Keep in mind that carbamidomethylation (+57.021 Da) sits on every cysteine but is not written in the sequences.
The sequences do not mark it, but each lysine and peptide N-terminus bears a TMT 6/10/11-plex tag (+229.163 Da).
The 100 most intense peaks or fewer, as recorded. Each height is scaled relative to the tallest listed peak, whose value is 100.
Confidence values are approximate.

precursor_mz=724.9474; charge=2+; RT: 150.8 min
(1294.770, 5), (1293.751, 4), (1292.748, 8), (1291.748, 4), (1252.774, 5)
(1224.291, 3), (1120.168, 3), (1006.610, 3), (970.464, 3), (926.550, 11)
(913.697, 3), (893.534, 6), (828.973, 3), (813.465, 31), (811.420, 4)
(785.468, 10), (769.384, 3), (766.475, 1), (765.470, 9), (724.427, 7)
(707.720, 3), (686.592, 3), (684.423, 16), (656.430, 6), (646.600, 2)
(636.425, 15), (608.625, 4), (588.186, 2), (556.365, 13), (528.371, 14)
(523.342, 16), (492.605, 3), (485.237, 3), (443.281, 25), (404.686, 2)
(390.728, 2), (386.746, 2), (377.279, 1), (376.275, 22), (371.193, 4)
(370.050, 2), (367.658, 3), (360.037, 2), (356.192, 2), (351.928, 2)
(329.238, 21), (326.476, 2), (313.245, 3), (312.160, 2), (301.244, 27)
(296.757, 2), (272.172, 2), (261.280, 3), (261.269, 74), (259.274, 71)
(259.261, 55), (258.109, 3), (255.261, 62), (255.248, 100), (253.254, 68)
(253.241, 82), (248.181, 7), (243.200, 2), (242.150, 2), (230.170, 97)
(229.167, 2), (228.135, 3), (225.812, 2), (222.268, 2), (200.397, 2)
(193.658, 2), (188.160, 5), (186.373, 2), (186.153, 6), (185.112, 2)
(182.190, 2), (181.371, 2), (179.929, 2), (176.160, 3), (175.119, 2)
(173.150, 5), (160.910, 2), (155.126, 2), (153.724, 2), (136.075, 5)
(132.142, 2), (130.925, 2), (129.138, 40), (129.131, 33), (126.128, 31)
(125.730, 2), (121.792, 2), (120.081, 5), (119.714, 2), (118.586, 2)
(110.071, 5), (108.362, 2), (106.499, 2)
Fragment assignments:
whole tag: 230.170
reporter: 129.138
reporter: 129.131
b5: 813.465
reporter: 126.128
a1: 301.244
b2: 443.281
y1: 376.275
b1: 329.238
b4: 684.423
y2: 523.342
y3: 636.425
a3: 528.371
b3: 556.365
b6: 926.550
a5: 785.468
y4: 765.470
y5: 893.534
a4: 656.430
imm. F: 120.081
int. LQE: 371.193
y6: 1006.610
int. NLQE: 485.237
int. NLQ: 356.192
y1 13C: 377.279
y4 13C: 766.475
Putative peptide: VNLQELFK [very strong]
PTMs: only the fixed ones
Precursor mass error: -0.1 ppm
Bonds covered: 7 of 7
Source protein: Peroxiredoxin-5, mitochondrial (MGAL_10B029447, A0A8B6E4T6)
Protein positions: 49-56
Taxon: Mytilus galloprovincialis
Observed mass: 1447.880 Da

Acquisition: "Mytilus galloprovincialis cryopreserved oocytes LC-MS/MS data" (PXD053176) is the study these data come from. Derived from Mytilus galloprovincialis. Recorded for this sample: material: oocytes; multiplexed conditions: seawater control, DMSO 1.5 M, ethylene glycol 1.5 M, each cryoprotectant with flash freezing or monitored slow freezing; fraction: 7. The peptides result from digestion with trypsin. Acquisition was done on LTQ Orbitrap Elite.